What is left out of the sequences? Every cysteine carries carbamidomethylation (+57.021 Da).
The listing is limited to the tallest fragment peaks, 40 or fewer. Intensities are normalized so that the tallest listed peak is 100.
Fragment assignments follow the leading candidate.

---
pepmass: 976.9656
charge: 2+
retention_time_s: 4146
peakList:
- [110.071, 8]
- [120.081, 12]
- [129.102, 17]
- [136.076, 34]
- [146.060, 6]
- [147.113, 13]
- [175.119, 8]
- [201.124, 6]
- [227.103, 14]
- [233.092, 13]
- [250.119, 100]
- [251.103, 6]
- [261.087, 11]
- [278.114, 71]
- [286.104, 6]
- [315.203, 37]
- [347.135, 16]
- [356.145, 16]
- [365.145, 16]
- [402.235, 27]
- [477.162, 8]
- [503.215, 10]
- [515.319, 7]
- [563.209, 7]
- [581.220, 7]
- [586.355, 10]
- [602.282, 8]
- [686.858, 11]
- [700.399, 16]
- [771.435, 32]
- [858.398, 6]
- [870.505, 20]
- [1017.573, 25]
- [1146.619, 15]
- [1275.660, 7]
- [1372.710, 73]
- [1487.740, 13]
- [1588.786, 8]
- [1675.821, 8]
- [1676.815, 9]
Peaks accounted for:
147.113: y1 +K
315.203: y3 +PA
402.235: y4 +S
515.319: y5 +L
586.355: y6 +A
700.399: y7 +N
771.435: y8 +A
870.505: y9 +V
1017.573: y10 +F
1146.619: y11 +E
1275.660: y12 +E
1372.710: y13 +P
686.858: y13(2+)
1487.740: y14 +D
1588.786: y15 +T
1675.821: y16 +S
278.114: b2 +NY
365.145: b3 +S
581.220: b5 +TD
129.102: y1-18
201.124: y2-17
261.087: b2-17
347.135: b3-18
563.209: b5-18
250.119: a2
227.103: internal PE
233.092: internal YS-18
251.103: internal YS
356.145: internal PEE
503.215: internal PEEF
602.282: internal PEEFV
120.081: imm. F
136.076: imm. Y
1676.815: y16 iso1
Leading candidate: NYSTDPEEFVANALSPAK
Posterior probability: 99%
Also possible: -
Mods: none
Chemical formula: C86H129N21O31
Matched intensity: 94%
Neutral mass: 1951.917 Da
Termini: one end was not made by the enzyme
Stretches of unproven order: N1-Y2, P16-A17

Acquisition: Protease for the digest: trypsin. Spectra were recorded on Orbitrap Exploris 480 using HCD fragmentation.